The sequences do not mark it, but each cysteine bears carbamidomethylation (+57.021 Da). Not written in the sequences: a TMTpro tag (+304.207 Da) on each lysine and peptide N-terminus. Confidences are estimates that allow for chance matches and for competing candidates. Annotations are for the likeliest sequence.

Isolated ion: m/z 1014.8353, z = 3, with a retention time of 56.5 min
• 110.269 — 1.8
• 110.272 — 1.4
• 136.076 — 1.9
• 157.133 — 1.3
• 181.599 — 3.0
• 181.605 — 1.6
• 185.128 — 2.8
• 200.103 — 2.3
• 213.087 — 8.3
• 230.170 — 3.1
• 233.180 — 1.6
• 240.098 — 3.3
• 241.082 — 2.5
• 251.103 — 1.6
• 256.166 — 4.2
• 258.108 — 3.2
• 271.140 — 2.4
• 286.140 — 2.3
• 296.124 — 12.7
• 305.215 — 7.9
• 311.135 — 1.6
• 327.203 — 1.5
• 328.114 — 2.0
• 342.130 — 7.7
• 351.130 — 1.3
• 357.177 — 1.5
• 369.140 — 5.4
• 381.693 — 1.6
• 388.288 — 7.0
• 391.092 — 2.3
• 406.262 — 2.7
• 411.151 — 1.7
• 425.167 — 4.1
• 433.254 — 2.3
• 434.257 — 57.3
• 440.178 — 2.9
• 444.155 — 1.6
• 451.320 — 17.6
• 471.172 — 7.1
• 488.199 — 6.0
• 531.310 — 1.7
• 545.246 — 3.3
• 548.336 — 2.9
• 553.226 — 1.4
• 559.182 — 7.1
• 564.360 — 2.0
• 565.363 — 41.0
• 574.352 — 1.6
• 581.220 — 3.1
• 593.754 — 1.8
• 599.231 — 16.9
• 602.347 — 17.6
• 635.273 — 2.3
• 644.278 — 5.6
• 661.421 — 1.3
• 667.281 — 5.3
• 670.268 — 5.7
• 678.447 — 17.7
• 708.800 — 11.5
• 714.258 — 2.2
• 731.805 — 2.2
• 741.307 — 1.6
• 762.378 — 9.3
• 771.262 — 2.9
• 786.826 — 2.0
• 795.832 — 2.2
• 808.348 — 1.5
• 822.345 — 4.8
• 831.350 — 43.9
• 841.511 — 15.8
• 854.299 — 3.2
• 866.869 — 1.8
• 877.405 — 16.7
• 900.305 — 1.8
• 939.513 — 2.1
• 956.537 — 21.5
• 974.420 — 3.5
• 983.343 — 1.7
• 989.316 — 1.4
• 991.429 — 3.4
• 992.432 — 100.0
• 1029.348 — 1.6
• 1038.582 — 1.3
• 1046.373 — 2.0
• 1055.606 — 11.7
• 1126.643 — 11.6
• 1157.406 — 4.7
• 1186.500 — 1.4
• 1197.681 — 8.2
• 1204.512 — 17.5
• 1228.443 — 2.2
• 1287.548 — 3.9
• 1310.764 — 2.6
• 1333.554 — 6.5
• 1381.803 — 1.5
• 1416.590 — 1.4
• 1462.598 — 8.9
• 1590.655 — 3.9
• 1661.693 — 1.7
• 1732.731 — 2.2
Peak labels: 451.320 y1, 565.363 y2, 678.447 y3, 841.511 y4, 956.537 y5, 1055.606 y6, 1126.643 y7, 1197.681 y8, 1310.764 y9, 1381.803 y10, 434.257 b1, 531.310 b2, 602.347 b3, 762.378 b4, 877.405 b5, 992.432 b6, 1204.512 b8, 1333.554 b9, 1462.598 b10, 1590.655 b11, 1661.693 b12, 1732.731 b13, 548.336 y2-NH3, 661.421 y3-NH3, 939.513 y5-NH3, 1038.582 y6-NH3, 974.420 b6-H2O, 1186.500 b8-H2O, 406.262 a1, 574.352 a3, 157.133 internal AL-CO, 185.128 internal AL, 200.103 internal QA, 213.087 internal DP, 240.098 internal EQ-H2O, 256.166 internal AAL, 258.108 internal EQ, 271.140 internal QAA, 286.140 internal AVD, 327.203 internal AALA, 328.114 internal DDP, 342.130 internal PDT[Formyl], 357.177 internal AAVD, 391.092 internal CDD, 444.155 internal PACD, 471.172 internal PDT[Formyl]E, 559.182 internal PACDD, 599.231 internal PDT[Formyl]EQ, 670.268 internal PDT[Formyl]EQA, 136.076 imm(Y), 305.215 intact tag
Possible peptides: {"EPACDDPDT[Formyl]EQAALAAVDYINK": "90%"}
Mods: formylation on T9
Molecular formula: C118[13C]14H206N28[15N]4O47S
Mass error: +1.8 ppm
Matched intensity: 72%
Protein match: Alpha-2-HS-glycoprotein (AHSG, P12763)
Taxon: Bos taurus
Precursor neutral mass: 3041.484 Da

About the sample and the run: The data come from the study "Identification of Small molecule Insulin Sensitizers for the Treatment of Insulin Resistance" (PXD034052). Source species: Mus musculus. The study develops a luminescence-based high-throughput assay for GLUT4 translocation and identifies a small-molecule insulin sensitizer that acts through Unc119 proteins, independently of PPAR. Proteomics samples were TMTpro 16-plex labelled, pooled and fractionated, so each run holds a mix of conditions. Proteins were cut into peptides with trypsin. How were the spectra acquired? On Orbitrap Eclipse, using HCD.